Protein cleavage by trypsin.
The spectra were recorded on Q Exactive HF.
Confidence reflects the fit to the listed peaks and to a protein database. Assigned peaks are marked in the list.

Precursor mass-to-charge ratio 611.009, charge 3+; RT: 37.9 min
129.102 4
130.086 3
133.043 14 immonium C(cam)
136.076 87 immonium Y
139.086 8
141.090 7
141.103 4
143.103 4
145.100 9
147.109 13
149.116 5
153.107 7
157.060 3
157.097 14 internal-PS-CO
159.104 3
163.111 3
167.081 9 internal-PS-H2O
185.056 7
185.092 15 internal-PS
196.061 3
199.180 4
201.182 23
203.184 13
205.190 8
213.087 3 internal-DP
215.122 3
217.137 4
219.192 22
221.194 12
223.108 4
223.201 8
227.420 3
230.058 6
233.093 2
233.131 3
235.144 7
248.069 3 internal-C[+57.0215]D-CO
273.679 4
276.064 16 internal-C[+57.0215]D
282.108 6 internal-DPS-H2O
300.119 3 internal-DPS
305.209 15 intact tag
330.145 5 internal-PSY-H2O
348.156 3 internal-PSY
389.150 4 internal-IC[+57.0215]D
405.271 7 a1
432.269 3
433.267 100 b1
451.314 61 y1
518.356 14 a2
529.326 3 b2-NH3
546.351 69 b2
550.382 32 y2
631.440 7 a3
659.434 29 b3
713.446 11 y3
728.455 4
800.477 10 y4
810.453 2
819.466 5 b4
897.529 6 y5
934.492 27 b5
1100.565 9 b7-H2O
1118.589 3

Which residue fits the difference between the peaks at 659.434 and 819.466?
Observed difference: 160.032. Matching residue: cysteine (C) with carbamidomethylation. Residue mass: 160.031.

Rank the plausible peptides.
#1 [+304.2054]-QLIC[+57.0215]DPSYVK[+304.2054] [99%]

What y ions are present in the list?
y1, y2, y3, y4 and y5.

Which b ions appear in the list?
b1, b2, b3, b4 and b5.

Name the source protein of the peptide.
Rab GDP dissociation inhibitor (A0A8C2XW53), residues 303 to 312; number of other genes with the same peptide: 5.

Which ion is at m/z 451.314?
The ion observed at m/z 451.314 is y1. It represents the last residue (K), charge 1+.